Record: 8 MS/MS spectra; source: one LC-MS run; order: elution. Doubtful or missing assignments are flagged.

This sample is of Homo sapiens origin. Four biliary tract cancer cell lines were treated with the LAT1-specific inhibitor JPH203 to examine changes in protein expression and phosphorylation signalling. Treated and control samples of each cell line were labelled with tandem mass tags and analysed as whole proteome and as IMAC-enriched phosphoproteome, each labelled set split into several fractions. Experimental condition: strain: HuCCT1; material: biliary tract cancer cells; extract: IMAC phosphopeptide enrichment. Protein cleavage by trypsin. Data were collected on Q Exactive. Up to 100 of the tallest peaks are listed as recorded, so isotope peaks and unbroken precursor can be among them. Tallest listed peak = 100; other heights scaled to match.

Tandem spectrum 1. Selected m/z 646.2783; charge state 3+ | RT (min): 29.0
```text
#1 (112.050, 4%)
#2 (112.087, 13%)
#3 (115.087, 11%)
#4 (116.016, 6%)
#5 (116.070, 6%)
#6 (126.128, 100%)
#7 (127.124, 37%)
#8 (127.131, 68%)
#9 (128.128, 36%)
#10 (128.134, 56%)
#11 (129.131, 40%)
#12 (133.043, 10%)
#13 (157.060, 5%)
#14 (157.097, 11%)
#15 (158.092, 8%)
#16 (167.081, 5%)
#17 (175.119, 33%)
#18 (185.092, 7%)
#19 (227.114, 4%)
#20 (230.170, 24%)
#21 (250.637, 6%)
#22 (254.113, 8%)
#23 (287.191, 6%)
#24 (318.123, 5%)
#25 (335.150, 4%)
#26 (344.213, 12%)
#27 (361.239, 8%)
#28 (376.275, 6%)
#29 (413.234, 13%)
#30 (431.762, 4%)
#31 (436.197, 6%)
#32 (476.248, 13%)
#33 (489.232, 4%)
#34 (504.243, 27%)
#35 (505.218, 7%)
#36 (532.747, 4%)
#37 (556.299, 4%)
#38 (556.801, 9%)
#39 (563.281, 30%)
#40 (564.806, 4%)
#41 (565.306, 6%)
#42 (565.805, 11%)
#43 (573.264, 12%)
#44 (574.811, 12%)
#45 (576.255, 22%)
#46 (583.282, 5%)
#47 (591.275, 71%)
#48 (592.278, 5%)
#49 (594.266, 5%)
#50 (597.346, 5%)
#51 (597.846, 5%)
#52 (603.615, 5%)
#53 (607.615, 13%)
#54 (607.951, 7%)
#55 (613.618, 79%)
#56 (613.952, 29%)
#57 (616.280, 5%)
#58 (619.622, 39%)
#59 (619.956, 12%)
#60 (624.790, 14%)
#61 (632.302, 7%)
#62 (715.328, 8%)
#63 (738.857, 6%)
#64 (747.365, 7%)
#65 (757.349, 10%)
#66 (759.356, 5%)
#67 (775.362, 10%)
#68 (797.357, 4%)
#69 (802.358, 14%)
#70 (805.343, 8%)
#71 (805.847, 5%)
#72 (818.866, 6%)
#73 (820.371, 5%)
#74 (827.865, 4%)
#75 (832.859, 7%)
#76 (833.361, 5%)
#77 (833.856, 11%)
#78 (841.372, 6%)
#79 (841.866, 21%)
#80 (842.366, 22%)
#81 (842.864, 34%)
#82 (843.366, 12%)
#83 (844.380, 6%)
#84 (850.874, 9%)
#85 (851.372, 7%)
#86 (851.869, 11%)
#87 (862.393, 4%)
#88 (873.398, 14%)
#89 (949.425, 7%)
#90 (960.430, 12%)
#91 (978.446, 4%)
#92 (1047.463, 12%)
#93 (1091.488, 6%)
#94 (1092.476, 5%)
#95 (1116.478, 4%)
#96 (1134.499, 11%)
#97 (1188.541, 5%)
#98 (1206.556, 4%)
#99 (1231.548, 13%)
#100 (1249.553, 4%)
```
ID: (tmt)-GGC(cam)SPSSSASRAS(ph)TC(cam)R
How sure: 0.85
Runners-up: (tmt)-GGC(cam)SPSSSAS(ph)RASTC(cam)R, probability 0.10
Too few site-determining ions to place the modification firmly.
Molecular formula: C67[13C]4H123N25[15N]O31PS2
Precursor neutral mass: 1935.813 Da
Labelled peaks, assuming the first:
112.087 → Imm-R-NH3
126.128 → reporter
127.124 → reporter
127.131 → reporter
128.128 → reporter
128.134 → reporter
129.131 → reporter
133.043 → Imm-C(cam)
158.092 → y1-NH3
175.119 → y1
230.170 → tag ion
287.191 → b1
318.123 → y2-NH3
335.150 → y2
344.213 → b2
436.197 → y3
476.248 → a3
489.232 → y9-H3PO4++
504.243 → b3
505.218 → y4-H3PO4
532.747 → y10-H3PO4++
563.281 → a4
573.264 → b4-H2O
576.255 → y5-H3PO4
591.275 → b4
592.278 → b4 isotope
613.618 → parent-H3PO4+++
613.952 → parent-H3PO4+++ isotope
624.790 → y12-H3PO4++
632.302 → b11++
747.365 → a6
757.349 → b6-H2O
775.362 → b6
844.380 → b7-H2O
862.393 → b7
949.425 → b8

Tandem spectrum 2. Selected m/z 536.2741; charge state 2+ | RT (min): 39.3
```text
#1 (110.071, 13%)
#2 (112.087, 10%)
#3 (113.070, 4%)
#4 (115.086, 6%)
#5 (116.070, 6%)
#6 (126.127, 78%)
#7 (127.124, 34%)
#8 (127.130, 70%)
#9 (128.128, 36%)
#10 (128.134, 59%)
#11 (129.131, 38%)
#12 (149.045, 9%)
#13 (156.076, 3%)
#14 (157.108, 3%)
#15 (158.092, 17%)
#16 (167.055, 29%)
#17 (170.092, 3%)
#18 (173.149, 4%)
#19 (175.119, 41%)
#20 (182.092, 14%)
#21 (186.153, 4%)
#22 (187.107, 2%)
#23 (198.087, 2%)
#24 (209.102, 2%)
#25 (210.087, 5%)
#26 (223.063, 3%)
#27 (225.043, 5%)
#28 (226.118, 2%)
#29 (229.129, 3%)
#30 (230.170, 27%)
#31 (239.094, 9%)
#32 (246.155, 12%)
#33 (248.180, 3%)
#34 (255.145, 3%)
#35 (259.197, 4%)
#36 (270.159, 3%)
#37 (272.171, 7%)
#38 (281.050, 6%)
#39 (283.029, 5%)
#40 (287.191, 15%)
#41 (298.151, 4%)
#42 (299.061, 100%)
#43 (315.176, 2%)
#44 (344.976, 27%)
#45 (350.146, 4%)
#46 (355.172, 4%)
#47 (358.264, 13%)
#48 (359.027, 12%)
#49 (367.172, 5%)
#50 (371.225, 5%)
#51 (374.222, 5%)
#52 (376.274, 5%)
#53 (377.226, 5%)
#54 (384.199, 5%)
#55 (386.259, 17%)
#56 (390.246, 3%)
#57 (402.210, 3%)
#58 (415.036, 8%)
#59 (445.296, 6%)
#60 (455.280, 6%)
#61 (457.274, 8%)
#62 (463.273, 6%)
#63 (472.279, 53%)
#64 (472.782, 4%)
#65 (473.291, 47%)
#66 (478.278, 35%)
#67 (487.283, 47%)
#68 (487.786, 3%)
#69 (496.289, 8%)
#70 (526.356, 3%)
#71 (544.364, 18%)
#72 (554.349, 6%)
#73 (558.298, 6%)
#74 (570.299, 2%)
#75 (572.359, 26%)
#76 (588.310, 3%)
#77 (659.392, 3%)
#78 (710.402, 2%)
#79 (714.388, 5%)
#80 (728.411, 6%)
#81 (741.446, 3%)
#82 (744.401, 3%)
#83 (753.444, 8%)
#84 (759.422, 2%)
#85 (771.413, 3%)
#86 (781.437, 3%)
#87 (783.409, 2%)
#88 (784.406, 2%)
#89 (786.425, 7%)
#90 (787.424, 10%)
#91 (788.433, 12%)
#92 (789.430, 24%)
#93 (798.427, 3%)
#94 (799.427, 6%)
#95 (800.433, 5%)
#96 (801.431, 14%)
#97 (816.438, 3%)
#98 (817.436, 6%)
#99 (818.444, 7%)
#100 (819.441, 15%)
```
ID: (tmt)-GVSVSS(ph)AR
How sure: 0.55
Runners-up: (tmt)-GVSVS(ph)SAR, probability 0.40
Too few site-determining ions to place the modification firmly.
Precursor neutral mass: 1070.534 Da
Labelled peaks, assuming the first:
112.087 → Imm-R-NH3
126.127 → reporter
127.124 → reporter
127.130 → reporter
128.128 → reporter
128.134 → reporter
129.131 → reporter
157.108 → y1-H2O
158.092 → y1-NH3
175.119 → y1
229.129 → y2-NH3
230.170 → tag ion
246.155 → y2
259.197 → a1
287.191 → b1
315.176 → y3-H3PO4
358.264 → a2
386.259 → b2
402.210 → y4-H3PO4
445.296 → a3
455.280 → b3-H2O
473.291 → b3
487.283 → parent-H3PO4++
487.786 → parent-H3PO4++ isotope
544.364 → a4
554.349 → b4-H2O
572.359 → b4
588.310 → y6-H3PO4
659.392 → b5
728.411 → b6-H3PO4

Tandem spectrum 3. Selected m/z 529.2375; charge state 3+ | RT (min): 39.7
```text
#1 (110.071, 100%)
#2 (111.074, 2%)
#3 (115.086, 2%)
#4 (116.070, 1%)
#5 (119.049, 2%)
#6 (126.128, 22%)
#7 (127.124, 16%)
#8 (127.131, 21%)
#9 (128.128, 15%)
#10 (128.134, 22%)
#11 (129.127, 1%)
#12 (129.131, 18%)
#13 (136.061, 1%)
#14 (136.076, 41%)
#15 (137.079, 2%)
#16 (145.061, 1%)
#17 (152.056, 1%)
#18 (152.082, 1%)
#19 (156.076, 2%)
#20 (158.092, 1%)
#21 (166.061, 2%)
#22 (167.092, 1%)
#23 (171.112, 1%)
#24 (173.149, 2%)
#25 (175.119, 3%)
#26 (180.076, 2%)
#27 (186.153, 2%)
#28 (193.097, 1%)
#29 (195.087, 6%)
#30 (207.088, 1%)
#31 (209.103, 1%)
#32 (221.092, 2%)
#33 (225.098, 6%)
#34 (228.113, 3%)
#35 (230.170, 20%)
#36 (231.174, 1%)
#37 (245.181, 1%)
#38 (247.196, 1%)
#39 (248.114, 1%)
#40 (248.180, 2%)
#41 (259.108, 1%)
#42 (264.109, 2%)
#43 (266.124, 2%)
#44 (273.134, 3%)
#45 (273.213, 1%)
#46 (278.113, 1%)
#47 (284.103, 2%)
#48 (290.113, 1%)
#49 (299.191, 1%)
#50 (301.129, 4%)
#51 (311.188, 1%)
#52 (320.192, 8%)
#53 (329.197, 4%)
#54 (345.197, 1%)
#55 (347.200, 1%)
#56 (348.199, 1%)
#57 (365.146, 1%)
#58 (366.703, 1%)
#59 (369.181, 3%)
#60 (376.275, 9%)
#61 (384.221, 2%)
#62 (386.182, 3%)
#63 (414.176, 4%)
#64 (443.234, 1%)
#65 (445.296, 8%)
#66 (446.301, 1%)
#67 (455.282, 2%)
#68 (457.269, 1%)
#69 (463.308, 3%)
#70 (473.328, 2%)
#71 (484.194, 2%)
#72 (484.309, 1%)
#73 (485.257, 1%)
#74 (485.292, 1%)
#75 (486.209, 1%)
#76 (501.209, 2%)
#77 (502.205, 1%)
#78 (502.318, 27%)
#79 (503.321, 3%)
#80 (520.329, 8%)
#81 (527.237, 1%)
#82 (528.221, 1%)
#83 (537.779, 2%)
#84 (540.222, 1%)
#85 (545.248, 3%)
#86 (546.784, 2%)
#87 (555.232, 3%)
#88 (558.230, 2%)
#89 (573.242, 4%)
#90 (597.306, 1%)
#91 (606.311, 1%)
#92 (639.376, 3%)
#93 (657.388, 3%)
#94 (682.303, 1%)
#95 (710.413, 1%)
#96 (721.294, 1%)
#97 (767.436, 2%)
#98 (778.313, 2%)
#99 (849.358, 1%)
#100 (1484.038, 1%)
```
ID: (ac)-AYHSGYGAHGS(ph)K(tmt)
How sure: 0.99
Molecular formula: C64[13C]4H98N18[15N]O23P
Precursor neutral mass: 1584.691 Da
Labelled peaks:
110.071 → Imm-H
111.074 → Imm-H isotope
126.128 → reporter
127.124 → reporter
127.131 → reporter
128.128 → reporter
128.134 → reporter
129.127 → reporter
129.131 → reporter
136.076 → Imm-Y
137.079 → Imm-Y isotope
145.061 → internal SG
167.092 → internal HG-CO
193.097 → internal GY-CO
195.087 → internal HG
207.088 → internal HS-H2O
209.103 → internal AH
221.092 → internal GY
225.098 → internal HS
230.170 → tag ion
231.174 → tag ion isotope
259.108 → b2-H2O
266.124 → internal GAH
273.134 → internal YH-CO
278.113 → internal GYG
301.129 → internal YH
320.192 → y4-H3PO4++
365.146 → internal SGYG
369.181 → y4++
376.275 → y1
384.221 → y6-H3PO4++
386.182 → a3
414.176 → b3
445.296 → y2-H3PO4
446.301 → y2-H3PO4 isotope
501.209 → b4
502.318 → y3-H3PO4
503.321 → y3-H3PO4 isotope
537.779 → y9-H3PO4++
540.222 → b5-H2O
558.230 → b5
606.311 → y10-H3PO4++
639.376 → y4-H3PO4
710.413 → y5-H3PO4
721.294 → b6
767.436 → y6-H3PO4
778.313 → b7
849.358 → b8

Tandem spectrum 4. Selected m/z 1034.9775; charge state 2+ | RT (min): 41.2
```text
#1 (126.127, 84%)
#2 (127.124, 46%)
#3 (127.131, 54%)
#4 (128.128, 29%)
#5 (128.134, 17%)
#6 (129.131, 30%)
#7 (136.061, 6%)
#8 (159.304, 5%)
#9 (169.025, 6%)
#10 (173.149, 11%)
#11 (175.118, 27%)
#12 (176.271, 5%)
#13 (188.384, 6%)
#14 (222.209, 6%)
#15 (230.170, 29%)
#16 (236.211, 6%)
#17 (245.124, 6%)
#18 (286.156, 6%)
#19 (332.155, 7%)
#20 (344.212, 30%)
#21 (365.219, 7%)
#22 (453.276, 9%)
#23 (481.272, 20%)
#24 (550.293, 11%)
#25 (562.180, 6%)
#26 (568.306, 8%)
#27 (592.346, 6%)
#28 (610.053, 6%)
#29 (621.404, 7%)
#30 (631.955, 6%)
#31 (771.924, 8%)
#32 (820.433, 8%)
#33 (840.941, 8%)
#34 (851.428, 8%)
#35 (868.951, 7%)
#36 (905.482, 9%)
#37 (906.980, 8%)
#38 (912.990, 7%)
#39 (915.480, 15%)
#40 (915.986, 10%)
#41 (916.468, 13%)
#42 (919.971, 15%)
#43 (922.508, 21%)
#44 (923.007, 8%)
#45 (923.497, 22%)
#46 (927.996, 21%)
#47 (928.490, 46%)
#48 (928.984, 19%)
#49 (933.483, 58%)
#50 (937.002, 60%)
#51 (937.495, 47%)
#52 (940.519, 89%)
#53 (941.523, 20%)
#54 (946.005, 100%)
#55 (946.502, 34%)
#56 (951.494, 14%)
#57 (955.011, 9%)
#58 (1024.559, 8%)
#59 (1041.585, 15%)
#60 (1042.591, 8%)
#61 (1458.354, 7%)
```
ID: (tmt)-NHSGS(ph)RT(ph)PPVALNSSR
How sure: 0.40
Runners-up: (tmt)-NHSGSRT(ph)PPVALNS(ph)SR, probability 0.30; (tmt)-NHSGSRT(ph)PPVALNSS(ph)R, probability 0.10; (tmt)-NHS(ph)GSRT(ph)PPVALNSSR, probability 0.05
Too few site-determining ions to place the modification firmly.
Precursor neutral mass: 2067.940 Da
Labelled peaks, assuming the first:
126.127 → reporter
127.124 → reporter
127.131 → reporter
128.128 → reporter
128.134 → reporter
129.131 → reporter
175.118 → y1
230.170 → tag ion
245.124 → y2-NH3
332.155 → y3-NH3
344.212 → b1
365.219 → internal PPVA
453.276 → a2
481.272 → b2
550.293 → b3-H2O
568.306 → b3
592.346 → internal PPVALN
922.508 → y9-H2O
923.497 → y9-NH3
940.519 → y9
941.523 → y9 isotope

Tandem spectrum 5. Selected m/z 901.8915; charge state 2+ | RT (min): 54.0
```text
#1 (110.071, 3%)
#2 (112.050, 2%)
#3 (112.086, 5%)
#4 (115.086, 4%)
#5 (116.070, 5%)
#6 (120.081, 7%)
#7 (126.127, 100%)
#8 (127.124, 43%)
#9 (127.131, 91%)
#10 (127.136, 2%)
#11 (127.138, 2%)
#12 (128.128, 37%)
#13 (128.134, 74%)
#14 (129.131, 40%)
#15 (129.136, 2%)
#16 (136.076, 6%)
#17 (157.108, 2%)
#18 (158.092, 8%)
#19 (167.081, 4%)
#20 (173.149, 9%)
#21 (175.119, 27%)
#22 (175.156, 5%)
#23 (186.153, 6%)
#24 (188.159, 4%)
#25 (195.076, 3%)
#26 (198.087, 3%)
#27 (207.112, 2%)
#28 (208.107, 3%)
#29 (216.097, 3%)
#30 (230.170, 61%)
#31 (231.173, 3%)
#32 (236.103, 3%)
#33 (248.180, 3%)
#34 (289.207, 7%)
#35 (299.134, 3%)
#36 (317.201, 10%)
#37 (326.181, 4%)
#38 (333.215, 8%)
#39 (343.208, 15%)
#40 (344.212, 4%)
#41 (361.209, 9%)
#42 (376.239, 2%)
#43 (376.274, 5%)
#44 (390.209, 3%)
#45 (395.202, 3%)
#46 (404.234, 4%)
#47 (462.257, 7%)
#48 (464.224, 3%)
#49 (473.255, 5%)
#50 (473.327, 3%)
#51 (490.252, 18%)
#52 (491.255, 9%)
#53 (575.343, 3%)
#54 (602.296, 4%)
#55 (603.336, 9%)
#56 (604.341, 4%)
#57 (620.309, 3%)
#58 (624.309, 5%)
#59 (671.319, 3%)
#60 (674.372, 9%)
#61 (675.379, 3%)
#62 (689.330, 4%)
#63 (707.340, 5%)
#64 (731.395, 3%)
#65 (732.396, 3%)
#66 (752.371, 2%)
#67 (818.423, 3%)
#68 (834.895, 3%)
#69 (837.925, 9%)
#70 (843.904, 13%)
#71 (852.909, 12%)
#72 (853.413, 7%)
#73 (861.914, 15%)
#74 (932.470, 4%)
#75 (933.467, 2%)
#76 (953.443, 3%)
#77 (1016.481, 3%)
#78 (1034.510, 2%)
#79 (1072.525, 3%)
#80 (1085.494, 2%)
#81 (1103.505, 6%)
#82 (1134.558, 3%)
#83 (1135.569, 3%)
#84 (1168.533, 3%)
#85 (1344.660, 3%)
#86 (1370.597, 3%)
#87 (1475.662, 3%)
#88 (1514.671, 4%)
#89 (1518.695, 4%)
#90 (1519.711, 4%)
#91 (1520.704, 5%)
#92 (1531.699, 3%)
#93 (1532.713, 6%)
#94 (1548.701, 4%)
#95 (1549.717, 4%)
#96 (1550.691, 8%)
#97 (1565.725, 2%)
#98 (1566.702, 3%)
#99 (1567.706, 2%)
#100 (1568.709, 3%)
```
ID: (tmt)-SSS(ph)ESYTQSFQSR
How sure: 0.60
Runners-up: (tmt)-SSSES(ph)YTQSFQSR, probability 0.30; (tmt)-SSSESYT(ph)QSFQSR, probability 0.05
Too few site-determining ions to place the modification firmly.
Precursor neutral mass: 1801.768 Da
Labelled peaks, assuming the first:
112.086 → Imm-R-NH3
120.081 → Imm-F
126.127 → reporter
127.124 → reporter
127.131 → reporter
127.136 → reporter
127.138 → reporter
128.128 → reporter
128.134 → reporter
129.131 → reporter
129.136 → reporter
136.076 → Imm-Y
157.108 → y1-H2O
158.092 → y1-NH3
175.119 → y1
230.170 → tag ion
231.173 → tag ion isotope
289.207 → a1
317.201 → b1
376.239 → a2
390.209 → y3
404.234 → b2
473.255 → b3-H3PO4
602.296 → b4-H3PO4
624.309 → y5
689.330 → b5-H3PO4
752.371 → y6
852.909 → parent-H3PO4++
853.413 → parent-H3PO4++ isotope
953.443 → b7-H3PO4
1016.481 → y8
1085.494 → y9-H2O
1103.505 → y9
1168.533 → b9-H3PO4

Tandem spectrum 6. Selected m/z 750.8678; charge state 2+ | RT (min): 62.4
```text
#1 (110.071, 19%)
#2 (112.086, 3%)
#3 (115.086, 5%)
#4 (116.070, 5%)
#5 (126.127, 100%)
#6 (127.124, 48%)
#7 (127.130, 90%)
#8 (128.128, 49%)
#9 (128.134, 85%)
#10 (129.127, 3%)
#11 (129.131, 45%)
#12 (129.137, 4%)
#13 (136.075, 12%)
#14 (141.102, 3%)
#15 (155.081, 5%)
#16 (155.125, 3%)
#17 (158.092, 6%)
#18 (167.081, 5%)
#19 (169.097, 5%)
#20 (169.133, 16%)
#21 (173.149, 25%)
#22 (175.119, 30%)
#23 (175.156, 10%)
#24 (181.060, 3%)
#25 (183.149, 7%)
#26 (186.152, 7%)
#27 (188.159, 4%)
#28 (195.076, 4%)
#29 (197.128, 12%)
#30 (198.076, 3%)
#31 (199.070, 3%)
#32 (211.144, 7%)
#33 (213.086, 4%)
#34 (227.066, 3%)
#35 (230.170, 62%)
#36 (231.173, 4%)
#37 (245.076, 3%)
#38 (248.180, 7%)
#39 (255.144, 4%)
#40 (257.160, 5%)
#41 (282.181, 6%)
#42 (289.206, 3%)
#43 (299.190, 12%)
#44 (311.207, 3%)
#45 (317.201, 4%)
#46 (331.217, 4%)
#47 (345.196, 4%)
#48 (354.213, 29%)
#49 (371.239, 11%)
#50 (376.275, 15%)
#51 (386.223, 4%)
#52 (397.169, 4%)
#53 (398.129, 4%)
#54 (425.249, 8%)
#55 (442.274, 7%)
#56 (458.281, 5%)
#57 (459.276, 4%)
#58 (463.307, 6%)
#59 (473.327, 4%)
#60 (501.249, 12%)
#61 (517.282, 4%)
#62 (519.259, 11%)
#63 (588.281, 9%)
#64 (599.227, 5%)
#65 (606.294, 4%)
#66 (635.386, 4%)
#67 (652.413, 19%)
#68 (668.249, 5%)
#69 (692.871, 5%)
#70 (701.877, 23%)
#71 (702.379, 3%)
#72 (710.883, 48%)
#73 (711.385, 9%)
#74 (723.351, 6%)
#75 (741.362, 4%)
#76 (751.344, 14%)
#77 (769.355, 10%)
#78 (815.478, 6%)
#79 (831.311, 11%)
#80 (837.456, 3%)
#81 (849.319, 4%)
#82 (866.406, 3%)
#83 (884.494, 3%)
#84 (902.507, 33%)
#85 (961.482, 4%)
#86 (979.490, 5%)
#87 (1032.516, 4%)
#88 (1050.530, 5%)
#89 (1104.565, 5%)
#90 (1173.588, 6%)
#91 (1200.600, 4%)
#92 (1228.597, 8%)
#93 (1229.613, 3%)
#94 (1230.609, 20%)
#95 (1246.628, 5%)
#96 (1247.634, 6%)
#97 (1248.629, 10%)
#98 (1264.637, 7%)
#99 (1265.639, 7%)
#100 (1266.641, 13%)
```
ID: (tmt)-S(ph)SDSYPLAPVR
How sure: 0.90
Runners-up: (tmt)-SS(ph)DSYPLAPVR, probability 0.10
Too few site-determining ions to place the modification firmly.
Molecular formula: C60[13C]4H103N15[15N]O23P
Precursor neutral mass: 1499.721 Da
Labelled peaks, assuming the first:
112.086 → Imm-R-NH3
126.127 → reporter
127.124 → reporter
127.130 → reporter
128.128 → reporter
128.134 → reporter
129.127 → reporter
129.131 → reporter
129.137 → reporter
136.075 → Imm-Y
158.092 → y1-NH3
175.119 → y1
230.170 → tag ion
231.173 → tag ion isotope
257.160 → y2-NH3
282.181 → internal PLA
354.213 → y3-NH3
371.239 → y3
386.223 → b2-H3PO4
397.169 → b1
425.249 → y4-NH3
442.274 → y4
501.249 → b3-H3PO4
588.281 → b4-H3PO4
599.227 → b3
635.386 → y6-NH3
652.413 → y6
668.249 → b4-H2O
701.877 → parent-H3PO4++
702.379 → parent-H3PO4++ isotope
815.478 → y7
831.311 → b5-H2O
849.319 → b5
884.494 → y8-H2O
902.507 → y8
961.482 → b7-H3PO4
1032.516 → b8-H3PO4
1104.565 → y10

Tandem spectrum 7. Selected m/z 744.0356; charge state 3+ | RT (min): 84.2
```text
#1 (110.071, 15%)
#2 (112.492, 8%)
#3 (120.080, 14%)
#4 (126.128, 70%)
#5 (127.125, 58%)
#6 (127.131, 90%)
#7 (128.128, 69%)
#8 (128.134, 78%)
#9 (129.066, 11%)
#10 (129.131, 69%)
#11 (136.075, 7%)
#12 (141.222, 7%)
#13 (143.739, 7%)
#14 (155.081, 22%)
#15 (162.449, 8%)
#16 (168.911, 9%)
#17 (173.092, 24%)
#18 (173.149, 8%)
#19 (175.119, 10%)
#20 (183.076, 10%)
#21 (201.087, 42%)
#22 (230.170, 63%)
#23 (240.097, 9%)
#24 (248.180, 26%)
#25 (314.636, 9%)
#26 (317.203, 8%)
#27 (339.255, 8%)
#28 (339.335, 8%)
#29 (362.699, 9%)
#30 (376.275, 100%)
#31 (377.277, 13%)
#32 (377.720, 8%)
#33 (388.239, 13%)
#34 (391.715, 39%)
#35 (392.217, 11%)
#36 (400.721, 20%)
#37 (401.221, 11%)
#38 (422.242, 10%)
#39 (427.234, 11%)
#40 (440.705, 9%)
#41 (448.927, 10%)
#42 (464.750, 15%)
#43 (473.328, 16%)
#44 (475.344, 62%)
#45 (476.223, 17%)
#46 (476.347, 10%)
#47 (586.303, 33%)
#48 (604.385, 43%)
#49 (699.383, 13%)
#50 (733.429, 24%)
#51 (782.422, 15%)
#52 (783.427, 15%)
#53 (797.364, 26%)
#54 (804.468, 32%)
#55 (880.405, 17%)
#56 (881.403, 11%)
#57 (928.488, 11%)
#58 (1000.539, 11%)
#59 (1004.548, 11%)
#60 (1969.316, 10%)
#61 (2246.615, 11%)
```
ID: (tmt)-SAS(ph)ELTAGAEAEAEEVK(tmt)
How sure: 0.99
Molecular formula: C85[13C]8H155N20[15N]2O38P
Precursor neutral mass: 2229.085 Da
Labelled peaks:
126.128 → reporter
127.125 → reporter
127.131 → reporter
128.128 → reporter
128.134 → reporter
129.066 → internal AG
129.131 → reporter
155.081 → internal TA-H2O
173.092 → internal TA
183.076 → internal AE-H2O
201.087 → internal AE
230.170 → tag ion
317.203 → b1
376.275 → y1
377.277 → y1 isotope
388.239 → b2
475.344 → y2
476.347 → y2 isotope
586.303 → b4-H3PO4
604.385 → y3
699.383 → b5-H3PO4
733.429 → y4
797.364 → b5
804.468 → y5
880.405 → b6-H2O
881.403 → b6-H2O isotope
928.488 → b8-H3PO4
1004.548 → y7

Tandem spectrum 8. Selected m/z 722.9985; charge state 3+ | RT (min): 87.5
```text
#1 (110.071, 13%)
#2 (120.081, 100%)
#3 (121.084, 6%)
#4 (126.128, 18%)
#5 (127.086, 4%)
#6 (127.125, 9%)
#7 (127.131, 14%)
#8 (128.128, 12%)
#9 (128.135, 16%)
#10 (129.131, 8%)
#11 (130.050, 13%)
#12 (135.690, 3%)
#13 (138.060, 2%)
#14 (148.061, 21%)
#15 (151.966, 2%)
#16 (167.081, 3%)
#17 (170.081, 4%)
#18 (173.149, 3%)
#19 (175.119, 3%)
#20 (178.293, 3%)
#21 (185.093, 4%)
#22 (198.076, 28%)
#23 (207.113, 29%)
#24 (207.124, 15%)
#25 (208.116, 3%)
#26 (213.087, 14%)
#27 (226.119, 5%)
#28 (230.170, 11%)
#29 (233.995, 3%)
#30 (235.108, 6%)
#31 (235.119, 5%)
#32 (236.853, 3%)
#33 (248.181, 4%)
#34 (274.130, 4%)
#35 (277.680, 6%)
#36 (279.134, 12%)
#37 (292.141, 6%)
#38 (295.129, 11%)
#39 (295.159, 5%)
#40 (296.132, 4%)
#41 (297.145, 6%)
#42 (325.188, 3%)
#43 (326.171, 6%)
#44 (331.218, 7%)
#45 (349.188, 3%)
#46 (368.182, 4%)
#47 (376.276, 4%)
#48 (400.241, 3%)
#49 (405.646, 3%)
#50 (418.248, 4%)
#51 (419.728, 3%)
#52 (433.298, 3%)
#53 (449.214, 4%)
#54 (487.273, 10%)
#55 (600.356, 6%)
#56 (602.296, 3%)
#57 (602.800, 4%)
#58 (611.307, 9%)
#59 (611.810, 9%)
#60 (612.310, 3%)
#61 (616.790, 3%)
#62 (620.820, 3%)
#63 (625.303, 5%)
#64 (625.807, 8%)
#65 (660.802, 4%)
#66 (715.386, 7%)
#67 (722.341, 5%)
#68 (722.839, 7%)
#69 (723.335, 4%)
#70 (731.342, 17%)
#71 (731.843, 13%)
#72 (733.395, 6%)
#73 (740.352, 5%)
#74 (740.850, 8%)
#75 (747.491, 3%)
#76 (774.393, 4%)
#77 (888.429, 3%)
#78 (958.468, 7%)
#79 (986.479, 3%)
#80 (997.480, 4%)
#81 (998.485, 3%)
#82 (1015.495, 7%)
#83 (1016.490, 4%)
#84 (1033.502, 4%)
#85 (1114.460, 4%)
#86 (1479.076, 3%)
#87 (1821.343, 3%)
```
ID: (tmt)-TSS(ph)LDNEGPHPDLLSFE
How sure: 0.50
Runners-up: (tmt)-TSSLDNEGPHPDLLS(ph)FE, probability 0.45
Too few site-determining ions to place the modification firmly.
Precursor neutral mass: 2165.974 Da
Labelled peaks, assuming the first:
110.071 → Imm-H
120.081 → Imm-F
121.084 → Imm-F isotope
126.128 → reporter
127.125 → reporter
127.131 → reporter
128.128 → reporter
128.135 → reporter
129.131 → reporter
130.050 → y1-H2O
148.061 → y1
185.093 → internal PD-CO
207.113 → internal SF-CO
207.124 → internal PH-CO
208.116 → internal SF-CO isotope
213.087 → internal PD
230.170 → tag ion
235.108 → internal SF
235.119 → internal PH
292.141 → internal GPH
295.129 → y2
296.132 → y2 isotope
326.171 → internal PDL
331.218 → b1
400.241 → b2-H2O
418.248 → b2
487.273 → b3-H3PO4
600.356 → b4-H3PO4
625.303 → b10-H3PO4++
715.386 → b5-H3PO4
731.342 → b12-H3PO4++
731.843 → b12-H3PO4++ isotope
958.468 → b7-H3PO4
1015.495 → b8-H3PO4
1016.490 → b8-H3PO4 isotope